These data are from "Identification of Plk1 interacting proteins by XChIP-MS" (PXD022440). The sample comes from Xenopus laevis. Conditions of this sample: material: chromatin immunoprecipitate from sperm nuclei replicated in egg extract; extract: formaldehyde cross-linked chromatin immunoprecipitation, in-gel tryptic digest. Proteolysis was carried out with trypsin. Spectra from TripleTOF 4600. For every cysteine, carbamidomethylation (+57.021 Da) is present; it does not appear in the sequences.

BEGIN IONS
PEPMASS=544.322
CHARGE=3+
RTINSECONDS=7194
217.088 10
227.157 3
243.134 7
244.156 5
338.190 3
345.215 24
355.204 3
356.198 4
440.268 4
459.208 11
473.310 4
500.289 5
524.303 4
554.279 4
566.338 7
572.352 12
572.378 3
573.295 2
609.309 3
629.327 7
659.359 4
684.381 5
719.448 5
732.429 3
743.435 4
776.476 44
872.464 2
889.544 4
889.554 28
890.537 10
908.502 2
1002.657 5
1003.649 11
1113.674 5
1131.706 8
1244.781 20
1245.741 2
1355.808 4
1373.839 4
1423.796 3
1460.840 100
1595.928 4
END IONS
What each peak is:
m/z 1460.84: y13+
m/z 776.48: y7+
m/z 889.55: y8+
m/z 345.22: y3+
m/z 459.21: int. SELE
m/z 243.13: int. EL
m/z 1113.67: y10-H2O+
m/z 719.45: y6+
m/z 473.31: y4+
m/z 1355.81: y12-H2O+
m/z 572.38: y5+
Putative peptide: AVSELELLGFVKPTK, probability 99%
PTMs: none
Calculated monoisotopic mass: 1629.9342 Da
Neutral mass: 1629.944 Da
Order taken from the database: A1-V2, S3-L7, P13-K15